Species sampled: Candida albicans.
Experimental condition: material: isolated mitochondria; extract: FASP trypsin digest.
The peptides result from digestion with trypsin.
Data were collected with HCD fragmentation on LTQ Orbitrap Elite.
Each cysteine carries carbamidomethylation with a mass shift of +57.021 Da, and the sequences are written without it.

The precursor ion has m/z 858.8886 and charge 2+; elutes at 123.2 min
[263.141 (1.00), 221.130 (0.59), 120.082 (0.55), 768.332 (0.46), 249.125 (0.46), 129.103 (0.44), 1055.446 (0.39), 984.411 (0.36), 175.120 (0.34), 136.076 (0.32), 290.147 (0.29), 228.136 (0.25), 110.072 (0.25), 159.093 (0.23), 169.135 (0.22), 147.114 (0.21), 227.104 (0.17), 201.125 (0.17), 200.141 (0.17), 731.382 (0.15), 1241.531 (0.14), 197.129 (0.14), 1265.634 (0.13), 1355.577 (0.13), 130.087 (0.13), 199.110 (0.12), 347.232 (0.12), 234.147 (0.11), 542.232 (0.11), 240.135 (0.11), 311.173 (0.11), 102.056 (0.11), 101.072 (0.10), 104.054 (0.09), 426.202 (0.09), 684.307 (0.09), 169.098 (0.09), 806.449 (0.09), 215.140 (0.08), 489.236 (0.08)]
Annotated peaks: [(175.120, "y1"), (290.147, "y2"), (542.232, "y4"), (768.332, "y6"), (984.411, "y8"), (1055.446, "y9"), (1241.531, "y10"), (1355.577, "y11"), (249.125, "b2"), (221.130, "a2"), (199.110, "EP-CO internal"), (200.141, "LN-CO internal"), (227.104, "EP internal"), (228.136, "LN internal"), (102.056, "Imm-E"), (110.072, "Imm-H"), (120.082, "Imm-F"), (159.093, "Imm-W")]
Interpretation: TFLNWASEPEHDDR
Posterior probability: 99%
Modified residues: none
Chemical formula: C75H105N21O26
Theoretical neutral mass: 1715.7540 Da
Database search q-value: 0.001
Protein: Cytochrome b-c1 complex catalytic subunit, mitochondrial (CYT1, A0A1D8PHA3)
Position in protein: 234-247
Organism: Candida albicans